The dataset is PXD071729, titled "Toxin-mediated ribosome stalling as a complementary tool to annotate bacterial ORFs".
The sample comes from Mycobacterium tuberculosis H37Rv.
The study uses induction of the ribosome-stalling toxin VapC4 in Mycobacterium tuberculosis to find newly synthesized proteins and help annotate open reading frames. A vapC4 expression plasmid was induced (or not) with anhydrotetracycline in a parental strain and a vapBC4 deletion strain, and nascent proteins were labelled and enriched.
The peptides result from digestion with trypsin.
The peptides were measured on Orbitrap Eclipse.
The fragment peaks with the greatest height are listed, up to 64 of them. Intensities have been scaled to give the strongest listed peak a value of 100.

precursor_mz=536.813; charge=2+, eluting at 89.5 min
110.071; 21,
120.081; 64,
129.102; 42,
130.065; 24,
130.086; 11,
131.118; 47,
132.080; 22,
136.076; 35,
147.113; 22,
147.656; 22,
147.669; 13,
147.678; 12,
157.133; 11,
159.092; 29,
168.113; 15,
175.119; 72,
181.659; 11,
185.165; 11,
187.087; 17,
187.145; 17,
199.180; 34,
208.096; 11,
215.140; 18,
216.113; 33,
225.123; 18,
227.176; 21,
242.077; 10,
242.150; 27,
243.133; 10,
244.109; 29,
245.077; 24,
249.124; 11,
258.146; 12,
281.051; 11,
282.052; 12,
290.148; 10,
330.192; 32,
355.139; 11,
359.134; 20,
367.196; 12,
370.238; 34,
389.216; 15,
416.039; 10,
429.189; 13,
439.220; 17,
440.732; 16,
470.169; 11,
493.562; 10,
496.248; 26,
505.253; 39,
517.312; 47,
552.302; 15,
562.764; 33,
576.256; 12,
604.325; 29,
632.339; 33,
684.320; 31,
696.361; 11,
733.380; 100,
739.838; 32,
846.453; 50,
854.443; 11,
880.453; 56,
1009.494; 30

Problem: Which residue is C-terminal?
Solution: Arginine (R).

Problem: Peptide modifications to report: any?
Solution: Yes, the peptide is modified: carbamidomethylation on C7.

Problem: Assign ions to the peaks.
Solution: y1 (175.119), a2 (199.180), b2 (227.176), y4 (505.253), y5 (604.325), y7 (846.453)

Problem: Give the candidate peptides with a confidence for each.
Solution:
* LLLEVVC(cam)AR (high)
Likely also present: LQGWDEFTDKVDR, charge 3, m/z 536.93; its peaks: b2 (242.150), y2 (290.148), y3 (389.216), y4 (517.312), y5 (632.339), y7 (880.453), y8 (1009.494)